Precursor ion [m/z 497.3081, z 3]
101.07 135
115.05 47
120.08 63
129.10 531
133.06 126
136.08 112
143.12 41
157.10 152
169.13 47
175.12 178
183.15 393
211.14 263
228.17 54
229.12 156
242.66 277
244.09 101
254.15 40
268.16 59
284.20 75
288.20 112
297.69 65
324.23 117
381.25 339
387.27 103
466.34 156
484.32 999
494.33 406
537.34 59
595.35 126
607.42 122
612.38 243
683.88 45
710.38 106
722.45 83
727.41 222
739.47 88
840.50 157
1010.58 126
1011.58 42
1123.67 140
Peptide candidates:
1. GVPILGIIDQPVLR - 99%
Molecular formula: C69H120N18O18
Precursor error: -0.2 ppm
Explained intensity: 85%
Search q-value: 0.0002
Precursor neutral mass: 1488.902 Da
Order not shown by the fragments: G1-V2
Annotated peaks: 175.12 is y_1, 288.20 is y_2, 387.27 is y_3, 484.32 is y_4, 242.66 is y_4++, 612.38 is y_5, 727.41 is y_6, 840.50 is y_7, 1010.58 is y_9, 1123.67 is y_10, 157.10 is b_2, 254.15 is b_3, 537.34 is b_6, 595.35 is y_5-NH3, 710.38 is y_6-NH3, 129.10 is a_2, 183.15 is internal PI-CO, 211.14 is internal PI, 229.12 is internal ID, 244.09 is internal DQ, 284.20 is internal ILG, 324.23 is internal PIL, 381.25 is internal PILG, 494.33 is internal PILGI, 607.42 is internal PILGII, 101.07 is imm(Q)

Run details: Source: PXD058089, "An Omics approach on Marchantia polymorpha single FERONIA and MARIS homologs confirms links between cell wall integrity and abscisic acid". Species: Marchantia polymorpha. Recorded for this sample: run type: fraction series; material: thallus with rhizoids; pooled conditions: Tak-1, Tak-2, Mpfer-1, Mpmri-1; extract: strong cation exchange fractionation; fraction: SCX fraction 7. Enzyme used for proteolysis: trypsin. The instrument in this experiment was Q Exactive Plus; ions were fragmented by HCD.